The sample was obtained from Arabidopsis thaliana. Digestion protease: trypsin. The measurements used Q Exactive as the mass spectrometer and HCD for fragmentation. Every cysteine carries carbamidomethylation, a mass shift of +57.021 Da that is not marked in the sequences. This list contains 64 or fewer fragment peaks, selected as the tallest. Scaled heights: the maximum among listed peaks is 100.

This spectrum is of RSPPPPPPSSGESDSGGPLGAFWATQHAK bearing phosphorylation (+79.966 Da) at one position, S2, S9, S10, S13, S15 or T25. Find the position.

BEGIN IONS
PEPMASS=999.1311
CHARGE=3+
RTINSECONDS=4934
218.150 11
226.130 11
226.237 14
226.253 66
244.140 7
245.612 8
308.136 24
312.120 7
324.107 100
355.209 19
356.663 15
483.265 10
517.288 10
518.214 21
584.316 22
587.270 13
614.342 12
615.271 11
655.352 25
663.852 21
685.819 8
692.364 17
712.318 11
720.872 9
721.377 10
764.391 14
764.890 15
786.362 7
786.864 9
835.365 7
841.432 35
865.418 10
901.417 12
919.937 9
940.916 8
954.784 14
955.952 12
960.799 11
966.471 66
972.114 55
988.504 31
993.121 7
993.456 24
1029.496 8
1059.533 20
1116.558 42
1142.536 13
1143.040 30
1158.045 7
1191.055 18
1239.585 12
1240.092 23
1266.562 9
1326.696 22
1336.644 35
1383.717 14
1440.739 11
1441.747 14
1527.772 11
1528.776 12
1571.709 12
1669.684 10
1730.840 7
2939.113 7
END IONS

b5²⁺ at 308.136, b2 at 324.107 and y27²⁺ at 1336.644: consistent with S2, not with S9. Ion evidence (b5²⁺ at 308.136, b2 at 324.107 and y27²⁺ at 1336.644) fits S2, not S10. With the modification on S2 there is a fit to b5²⁺ at 308.136, b2 at 324.107 and y27²⁺ at 1336.644; with it on S13 there is not. The site is S2: RS(ph)PPPPPPSSGESDSGGPLGAFWATQHAK.

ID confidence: near certain, 99%
Explained peaks: y2 (218.150), y3 (355.209), y4 (483.265), y5 (584.316), y6 (655.352), y7 (841.432), y8 (988.504), y9 (1059.533), y10 (1116.558), y12 (1326.696), y12²⁺ (663.852), y13 (1383.717), y13²⁺ (692.364), y14 (1440.739), y14²⁺ (720.872), y15 (1527.772), y15²⁺ (764.391), y17²⁺ (865.418), y23²⁺ (1142.536), y24²⁺ (1191.055), y25²⁺ (1239.585), y27²⁺ (1336.644), b2 (324.107), b4 (518.214), b5 (615.271), b5²⁺ (308.136), b6 (712.318), b6²⁺ (356.663), b9 (993.456), b12 (1266.562), b17 (1669.684), b2-H3PO4 (226.130), b5-H3PO4 (517.288), b6-H3PO4 (614.342), b14-H3PO4²⁺ (685.819), b17-H3PO4 (1571.709), b17-H3PO4²⁺ (786.362), b20-H3PO4²⁺ (919.937), a5 (587.270), precursor-H3PO4³⁺ (966.471), precursor-H2O³⁺ (993.121), y14²⁺ 13C (721.377), y15²⁺ 13C (764.890), b17-H3PO4²⁺ 13C (786.864), y23²⁺ 13C (1143.040), y25²⁺ 13C (1240.092), y14 13C (1441.747), y15 13C (1528.776)